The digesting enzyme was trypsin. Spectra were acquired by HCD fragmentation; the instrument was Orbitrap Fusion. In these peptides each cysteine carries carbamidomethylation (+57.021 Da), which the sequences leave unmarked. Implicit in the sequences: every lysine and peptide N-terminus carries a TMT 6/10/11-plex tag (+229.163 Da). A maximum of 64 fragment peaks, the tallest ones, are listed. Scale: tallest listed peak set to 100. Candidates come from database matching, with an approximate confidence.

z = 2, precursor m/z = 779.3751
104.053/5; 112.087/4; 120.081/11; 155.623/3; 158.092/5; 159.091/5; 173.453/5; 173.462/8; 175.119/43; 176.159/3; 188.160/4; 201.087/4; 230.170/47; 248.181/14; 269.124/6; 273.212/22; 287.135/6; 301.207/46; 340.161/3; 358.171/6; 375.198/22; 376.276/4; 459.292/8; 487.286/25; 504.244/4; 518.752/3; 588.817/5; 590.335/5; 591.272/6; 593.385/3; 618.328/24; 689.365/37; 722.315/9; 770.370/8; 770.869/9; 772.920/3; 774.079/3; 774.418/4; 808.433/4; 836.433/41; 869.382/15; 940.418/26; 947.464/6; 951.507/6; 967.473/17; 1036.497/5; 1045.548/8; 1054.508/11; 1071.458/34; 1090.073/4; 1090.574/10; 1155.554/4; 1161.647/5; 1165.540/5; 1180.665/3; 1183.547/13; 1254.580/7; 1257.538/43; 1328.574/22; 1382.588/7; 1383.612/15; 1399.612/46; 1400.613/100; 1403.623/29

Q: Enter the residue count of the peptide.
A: Number of residues: 11.

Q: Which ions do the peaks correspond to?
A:
* 175.119 = y1 +R
* 375.198 = y3 +AE
* 504.244 = y4 +E
* 591.272 = y5 +S
* 722.315 = y6 +M
* 869.382 = y7 +F
* 940.418 = y8 +A
* 1071.458 = y9 +M
* 1257.538 = y10 +W
* 301.207 = b1 +A
* 487.286 = b2 +W
* 618.328 = b3 +M
* 689.365 = b4 +A
* 836.433 = b5 +F
* 967.473 = b6 +M
* 1054.508 = b7 +S
* 1183.547 = b8 +E
* 1254.580 = b9 +A
* 158.092 = y1-NH3
* 287.135 = y2-NH3
* 358.171 = y3-NH3
* 1036.497 = b7-H2O
* 1165.540 = b8-H2O
* 273.212 = a1
* 459.292 = a2
* 590.335 = a3
* 808.433 = a5
* 1155.554 = a8
* 770.370 = parent-H2O++
* 201.087 = EA internal
* 104.053 = imm(M)
* 112.087 = imm(R-NH3)
* 120.081 = imm(F)
* 159.091 = imm(W)
* 230.170 = whole tag
* 770.869 = parent-H2O++ isotope

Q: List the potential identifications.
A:
  AWMAFMSEAER: 99%

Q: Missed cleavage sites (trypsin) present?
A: The peptide contains none.

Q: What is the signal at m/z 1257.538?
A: The annotation at m/z 1257.538 is y10, which stands for the last 10 residues (WMAFMSEAER), charge 1+.

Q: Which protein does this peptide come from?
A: Protein kinase C and casein kinase substrate in neurons protein 2 (PACSIN2, Q9UNF0), residues 82 to 92.

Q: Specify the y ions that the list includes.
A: y1, y3, y4, y5, y6, y7, y8, y9 and y10.